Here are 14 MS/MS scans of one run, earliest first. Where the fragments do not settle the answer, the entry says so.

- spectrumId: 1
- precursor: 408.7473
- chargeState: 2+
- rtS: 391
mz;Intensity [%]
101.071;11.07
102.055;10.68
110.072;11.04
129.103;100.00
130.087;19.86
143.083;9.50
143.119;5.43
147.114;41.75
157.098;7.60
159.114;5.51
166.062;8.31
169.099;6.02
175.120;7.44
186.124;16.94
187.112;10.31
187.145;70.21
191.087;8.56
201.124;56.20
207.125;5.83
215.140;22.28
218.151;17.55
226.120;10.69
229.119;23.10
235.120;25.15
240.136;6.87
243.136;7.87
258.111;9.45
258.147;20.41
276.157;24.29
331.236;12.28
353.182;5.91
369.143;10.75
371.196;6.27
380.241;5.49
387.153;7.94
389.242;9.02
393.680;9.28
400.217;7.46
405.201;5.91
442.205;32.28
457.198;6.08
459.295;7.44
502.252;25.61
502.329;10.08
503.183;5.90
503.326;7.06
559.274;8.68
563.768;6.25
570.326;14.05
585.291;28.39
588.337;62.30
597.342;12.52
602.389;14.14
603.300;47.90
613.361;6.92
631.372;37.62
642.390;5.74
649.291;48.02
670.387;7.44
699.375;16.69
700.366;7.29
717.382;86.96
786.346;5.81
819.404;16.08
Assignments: 147.114: y1, 276.157: y2, 389.242: y3, 502.329: y4, 631.372: y5, 380.241: y6++, 186.124: b2, 670.387: b6, 129.103: y1-H2O, 130.087: y1-NH3, 258.147: y2-H2O, 613.361: y5-H2O, 169.099: b2-NH3, 642.390: a6, 102.055: imm. E
Call: GKELLEK (confidence 95%)

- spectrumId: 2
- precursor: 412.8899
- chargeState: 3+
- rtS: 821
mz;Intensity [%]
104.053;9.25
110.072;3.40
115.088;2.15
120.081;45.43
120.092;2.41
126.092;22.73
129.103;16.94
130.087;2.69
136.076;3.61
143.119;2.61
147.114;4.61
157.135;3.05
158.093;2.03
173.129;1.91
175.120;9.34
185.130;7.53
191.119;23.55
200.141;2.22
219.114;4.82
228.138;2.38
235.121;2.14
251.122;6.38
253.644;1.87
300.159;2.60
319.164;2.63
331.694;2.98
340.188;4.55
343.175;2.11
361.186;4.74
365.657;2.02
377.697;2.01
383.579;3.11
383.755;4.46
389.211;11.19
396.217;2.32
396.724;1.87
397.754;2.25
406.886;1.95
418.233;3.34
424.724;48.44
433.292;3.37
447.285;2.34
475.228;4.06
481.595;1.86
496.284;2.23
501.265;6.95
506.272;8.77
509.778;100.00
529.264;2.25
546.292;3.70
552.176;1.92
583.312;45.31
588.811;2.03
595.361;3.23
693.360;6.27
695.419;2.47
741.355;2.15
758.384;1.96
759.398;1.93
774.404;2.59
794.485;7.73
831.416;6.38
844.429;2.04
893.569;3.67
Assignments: 175.120: y1, 506.272: y4, 253.644: y4++, 331.694: y5++, 396.217: y6++, 424.724: y7++, 509.778: y8++, 340.188: y8+++, 583.312: y9++, 389.211: y9+++, 219.114: b2, 158.093: y1-NH3, 774.404: y6-NH3, 831.416: y7-NH3, 501.265: y8-NH3++, 191.119: a2, 406.886: parent-H2O+++, 343.175: internal GER, 120.081: imm. F, 126.092: imm. K(ac)-NH3, 143.119: imm. K(ac)
Call: AFK[Acetyl]GERPSFR (confidence 99%)

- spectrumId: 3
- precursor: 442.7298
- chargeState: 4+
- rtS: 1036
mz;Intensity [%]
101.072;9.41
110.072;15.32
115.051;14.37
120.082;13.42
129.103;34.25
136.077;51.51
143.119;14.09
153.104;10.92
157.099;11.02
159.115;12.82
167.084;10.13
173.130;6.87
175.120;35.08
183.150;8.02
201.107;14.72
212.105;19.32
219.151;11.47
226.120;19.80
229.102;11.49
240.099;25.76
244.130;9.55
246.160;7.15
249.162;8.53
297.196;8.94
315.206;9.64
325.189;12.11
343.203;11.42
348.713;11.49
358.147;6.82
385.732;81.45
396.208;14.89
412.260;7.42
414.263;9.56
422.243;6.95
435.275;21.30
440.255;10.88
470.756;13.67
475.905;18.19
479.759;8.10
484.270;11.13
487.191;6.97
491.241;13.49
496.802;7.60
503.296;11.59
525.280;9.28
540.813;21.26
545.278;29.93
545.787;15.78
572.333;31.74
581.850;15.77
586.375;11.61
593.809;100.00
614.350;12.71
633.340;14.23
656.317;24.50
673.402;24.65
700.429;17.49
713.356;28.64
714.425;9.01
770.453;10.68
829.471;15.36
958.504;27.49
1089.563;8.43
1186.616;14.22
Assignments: no assignments
Call: unidentified

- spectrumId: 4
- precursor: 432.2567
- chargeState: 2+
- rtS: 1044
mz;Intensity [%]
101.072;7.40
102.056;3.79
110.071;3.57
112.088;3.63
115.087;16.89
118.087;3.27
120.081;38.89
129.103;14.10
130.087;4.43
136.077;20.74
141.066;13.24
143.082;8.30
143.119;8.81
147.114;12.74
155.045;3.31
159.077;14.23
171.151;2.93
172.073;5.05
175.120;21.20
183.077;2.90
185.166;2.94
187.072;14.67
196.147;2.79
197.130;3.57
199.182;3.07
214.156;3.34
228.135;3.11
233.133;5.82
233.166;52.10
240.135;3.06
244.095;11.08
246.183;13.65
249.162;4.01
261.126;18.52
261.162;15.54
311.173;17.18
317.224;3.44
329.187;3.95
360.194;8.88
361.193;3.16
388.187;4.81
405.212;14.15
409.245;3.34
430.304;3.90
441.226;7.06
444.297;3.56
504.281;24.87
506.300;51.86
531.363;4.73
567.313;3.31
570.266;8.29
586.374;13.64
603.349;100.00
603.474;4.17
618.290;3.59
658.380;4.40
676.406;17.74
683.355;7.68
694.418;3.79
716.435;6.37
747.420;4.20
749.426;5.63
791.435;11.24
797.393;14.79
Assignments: 175.120: y1, 405.212: y3, 504.281: y4, 603.349: y5, 716.435: y6, 261.162: b2, 388.187: y3-NH3, 233.166: a2, 102.056: imm. E, 112.088: imm. R-NH3, 120.081: imm. F
Call: FIVVTER (confidence 85%); else none of these (confidence 15%)
Further peaks fit a co-eluting peptide: ADGIPYVK (2+, m/z 431.74): 147.114: y1, 187.072: b2, 244.095: b3, 246.183: y2, 409.245: y3, 506.300: y4, 676.406: y6, 791.435: y7

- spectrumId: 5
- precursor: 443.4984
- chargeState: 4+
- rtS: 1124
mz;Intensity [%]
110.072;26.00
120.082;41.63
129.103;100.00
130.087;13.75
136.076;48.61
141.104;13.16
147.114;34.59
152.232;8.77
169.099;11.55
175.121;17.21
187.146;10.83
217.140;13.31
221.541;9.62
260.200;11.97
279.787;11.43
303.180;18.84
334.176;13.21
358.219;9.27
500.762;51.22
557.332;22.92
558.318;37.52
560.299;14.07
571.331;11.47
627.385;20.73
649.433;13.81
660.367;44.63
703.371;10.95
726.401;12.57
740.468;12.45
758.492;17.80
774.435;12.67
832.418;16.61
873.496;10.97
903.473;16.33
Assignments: 147.114: y1, 703.371: y6, 832.418: y7, 500.762: y9++, 334.176: y9+++, 557.332: b5, 129.103: y1-H2O, 130.087: y1-NH3
Call: KSDLILTPAEVERDGK (confidence 90%)

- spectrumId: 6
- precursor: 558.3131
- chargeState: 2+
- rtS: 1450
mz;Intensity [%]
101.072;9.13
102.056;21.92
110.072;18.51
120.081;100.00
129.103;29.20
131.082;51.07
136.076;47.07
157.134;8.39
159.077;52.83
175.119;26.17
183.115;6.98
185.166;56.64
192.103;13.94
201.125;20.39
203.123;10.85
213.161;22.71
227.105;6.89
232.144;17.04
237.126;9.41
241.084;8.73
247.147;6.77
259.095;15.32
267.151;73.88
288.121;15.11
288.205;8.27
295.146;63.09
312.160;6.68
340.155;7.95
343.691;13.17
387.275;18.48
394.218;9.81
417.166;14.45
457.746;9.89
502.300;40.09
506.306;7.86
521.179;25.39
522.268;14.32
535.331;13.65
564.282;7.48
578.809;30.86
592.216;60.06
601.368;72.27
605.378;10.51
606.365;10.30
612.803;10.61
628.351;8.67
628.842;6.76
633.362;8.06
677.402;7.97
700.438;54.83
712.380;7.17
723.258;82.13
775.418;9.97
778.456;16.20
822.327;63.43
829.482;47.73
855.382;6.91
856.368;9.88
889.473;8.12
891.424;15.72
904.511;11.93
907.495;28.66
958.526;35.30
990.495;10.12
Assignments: 175.119: y1, 288.205: y2, 601.368: y5, 159.077: b2, 288.121: b3, 628.351: b6, 131.082: a2, 102.056: imm. E
Call: SAERALAELR (confidence 55%); else none of these (confidence 45%)
Further peaks fit a co-eluting peptide: SAEEVVDVLR (2+, m/z 558.80): 387.275: y3, 417.166: b4, 502.300: y4, 700.438: y6, 829.482: y7, 958.526: y8

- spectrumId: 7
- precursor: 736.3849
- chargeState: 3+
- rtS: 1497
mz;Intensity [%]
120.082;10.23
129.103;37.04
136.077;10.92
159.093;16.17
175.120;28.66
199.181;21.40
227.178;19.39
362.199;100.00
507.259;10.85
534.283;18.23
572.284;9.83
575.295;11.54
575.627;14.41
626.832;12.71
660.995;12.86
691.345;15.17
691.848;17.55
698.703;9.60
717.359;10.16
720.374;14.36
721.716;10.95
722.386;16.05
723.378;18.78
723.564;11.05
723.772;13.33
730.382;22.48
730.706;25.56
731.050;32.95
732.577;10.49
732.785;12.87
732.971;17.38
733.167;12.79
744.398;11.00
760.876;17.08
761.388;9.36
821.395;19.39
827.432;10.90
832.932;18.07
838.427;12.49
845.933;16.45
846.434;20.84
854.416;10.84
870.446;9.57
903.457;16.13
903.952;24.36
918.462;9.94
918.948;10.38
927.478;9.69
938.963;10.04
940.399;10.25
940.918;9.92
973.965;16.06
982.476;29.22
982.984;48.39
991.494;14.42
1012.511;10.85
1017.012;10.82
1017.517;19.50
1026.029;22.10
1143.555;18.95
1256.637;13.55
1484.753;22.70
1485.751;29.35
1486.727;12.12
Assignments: 175.120: y1, 362.199: y6++, 838.427: y7, 626.832: y11++, 691.345: y12++, 660.995: y17+++, 227.178: b2, 1012.511: b9, 1143.555: b10, 572.284: b10++, 1256.637: b11, 1484.753: b13, 938.963: b17++, 1017.012: b18++, 534.283: y4-NH3, 821.395: y7-NH3, 918.462: y16-NH3++, 982.476: y17-NH3++, 199.181: a2, 730.382: parent-H2O+++, 730.706: parent-NH3+++, 136.077: imm. Y, 691.848: y12++ isotope, 982.984: y17-NH3++ isotope, 1017.517: b18++ isotope, 1485.751: b13 isotope
Call: IIQEARDEGMLIDATYGRR (confidence 99%)

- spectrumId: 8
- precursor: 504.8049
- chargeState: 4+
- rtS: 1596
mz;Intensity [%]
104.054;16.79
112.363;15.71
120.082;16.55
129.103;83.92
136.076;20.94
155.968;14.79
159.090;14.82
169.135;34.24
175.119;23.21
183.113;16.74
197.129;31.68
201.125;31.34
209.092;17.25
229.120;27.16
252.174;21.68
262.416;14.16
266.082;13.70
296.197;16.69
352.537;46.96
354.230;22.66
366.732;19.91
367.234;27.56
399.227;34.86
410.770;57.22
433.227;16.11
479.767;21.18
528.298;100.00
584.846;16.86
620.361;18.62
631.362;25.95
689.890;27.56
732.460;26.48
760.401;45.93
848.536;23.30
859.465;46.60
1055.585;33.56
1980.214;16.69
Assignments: no assignments
Call: unknown

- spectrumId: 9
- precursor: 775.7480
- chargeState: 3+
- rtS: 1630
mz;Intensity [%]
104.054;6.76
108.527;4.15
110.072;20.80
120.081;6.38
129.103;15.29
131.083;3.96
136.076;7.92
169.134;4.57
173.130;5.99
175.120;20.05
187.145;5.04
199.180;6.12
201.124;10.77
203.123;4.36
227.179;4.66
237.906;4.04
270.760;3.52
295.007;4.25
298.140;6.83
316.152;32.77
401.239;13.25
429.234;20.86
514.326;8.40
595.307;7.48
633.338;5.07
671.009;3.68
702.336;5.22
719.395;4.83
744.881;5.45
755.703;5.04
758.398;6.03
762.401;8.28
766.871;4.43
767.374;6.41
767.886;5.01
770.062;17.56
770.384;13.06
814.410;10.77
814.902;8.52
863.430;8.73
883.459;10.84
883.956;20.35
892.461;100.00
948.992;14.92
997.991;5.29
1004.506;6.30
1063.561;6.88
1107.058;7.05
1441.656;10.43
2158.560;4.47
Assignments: 175.120: y1, 762.401: y13++, 892.461: y15++, 948.992: y16++, 201.124: b2, 316.152: b3, 429.234: b4, 997.991: b18++, 595.307: y5-NH3, 883.459: y15-H2O++, 883.956: y15-NH3++, 298.140: b3-H2O, 173.130: a2, 401.239: a4, 770.062: parent-NH3+++, 104.054: imm. M, 110.072: imm. H, 136.076: imm. Y
Call: LSDLLPYPMIVREEGSGHRR (confidence 90%)

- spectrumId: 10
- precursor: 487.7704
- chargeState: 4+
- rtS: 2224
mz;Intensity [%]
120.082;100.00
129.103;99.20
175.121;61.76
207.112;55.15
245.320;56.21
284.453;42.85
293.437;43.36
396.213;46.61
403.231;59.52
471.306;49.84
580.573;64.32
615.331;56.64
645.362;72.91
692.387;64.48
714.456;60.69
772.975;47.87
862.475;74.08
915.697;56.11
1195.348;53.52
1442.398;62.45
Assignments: no assignments
Call: no confident match

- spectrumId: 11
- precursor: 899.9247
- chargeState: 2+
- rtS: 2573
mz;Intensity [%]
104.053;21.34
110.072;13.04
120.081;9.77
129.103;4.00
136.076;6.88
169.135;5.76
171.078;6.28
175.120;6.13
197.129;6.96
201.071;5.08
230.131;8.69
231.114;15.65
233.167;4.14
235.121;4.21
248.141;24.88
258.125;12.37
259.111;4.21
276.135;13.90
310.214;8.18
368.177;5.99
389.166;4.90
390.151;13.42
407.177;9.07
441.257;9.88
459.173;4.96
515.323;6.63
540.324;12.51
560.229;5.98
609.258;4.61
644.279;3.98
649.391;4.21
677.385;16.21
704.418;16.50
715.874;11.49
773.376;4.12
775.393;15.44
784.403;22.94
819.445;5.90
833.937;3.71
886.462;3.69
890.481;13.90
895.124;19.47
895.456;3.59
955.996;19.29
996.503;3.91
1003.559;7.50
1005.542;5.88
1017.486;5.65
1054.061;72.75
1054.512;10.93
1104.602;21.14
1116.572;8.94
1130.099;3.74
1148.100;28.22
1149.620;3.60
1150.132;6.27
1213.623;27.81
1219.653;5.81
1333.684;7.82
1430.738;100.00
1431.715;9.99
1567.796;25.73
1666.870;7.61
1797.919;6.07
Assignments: no assignments
Call: no peptide assigned

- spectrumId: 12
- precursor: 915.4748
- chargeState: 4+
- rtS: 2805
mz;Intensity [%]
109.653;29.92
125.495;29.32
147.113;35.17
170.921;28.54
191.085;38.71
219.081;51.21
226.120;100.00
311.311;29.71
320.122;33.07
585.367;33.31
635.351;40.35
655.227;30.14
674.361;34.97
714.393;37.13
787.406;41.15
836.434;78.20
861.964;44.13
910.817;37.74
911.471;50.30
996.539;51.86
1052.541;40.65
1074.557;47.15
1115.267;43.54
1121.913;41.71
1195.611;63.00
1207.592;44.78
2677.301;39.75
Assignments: no assignments
Call: none found

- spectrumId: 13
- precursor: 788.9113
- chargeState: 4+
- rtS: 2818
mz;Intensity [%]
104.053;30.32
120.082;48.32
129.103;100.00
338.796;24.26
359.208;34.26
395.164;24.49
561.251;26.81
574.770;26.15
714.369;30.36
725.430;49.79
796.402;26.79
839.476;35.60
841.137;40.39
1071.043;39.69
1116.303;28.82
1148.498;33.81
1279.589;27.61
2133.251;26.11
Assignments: 359.208: y3, 725.430: y7, 839.476: y8, 574.770: b9++, 1279.589: b10, 104.053: imm. M, 120.082: imm. F
Call: IMRQEDMPFMPDGTPIEIVLNPLGVPSR (confidence 60%); else none of these (confidence 40%)

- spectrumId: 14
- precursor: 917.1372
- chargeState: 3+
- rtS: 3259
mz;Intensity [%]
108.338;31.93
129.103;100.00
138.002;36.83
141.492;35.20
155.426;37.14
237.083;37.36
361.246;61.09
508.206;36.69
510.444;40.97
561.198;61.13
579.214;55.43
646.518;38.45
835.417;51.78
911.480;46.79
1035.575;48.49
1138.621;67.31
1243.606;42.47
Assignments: 361.246: y3, 579.214: b6, 561.198: b6-H2O
Call: TGDASM[Oxidation]PGNPALNSSDLANLVAYLKTL (confidence 60%); else none of these (confidence 40%)

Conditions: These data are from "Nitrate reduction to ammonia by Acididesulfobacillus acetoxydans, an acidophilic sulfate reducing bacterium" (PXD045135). The sample under study is from Acididesulfobacillus acetoxydans. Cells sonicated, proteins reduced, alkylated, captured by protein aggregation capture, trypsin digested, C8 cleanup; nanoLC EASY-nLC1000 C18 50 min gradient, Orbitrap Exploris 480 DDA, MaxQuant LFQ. Experimental condition: strain: DSM 29876; material: cells; medium: anoxic basal medium with glycerol and yeast extract; time: mid-exponential phase; treatment: nitrate as electron acceptor (20 mM nitrate). The proteins underwent trypsin digestion. For these measurements the instrument was Orbitrap Exploris 480 and fragmentation was done by HCD.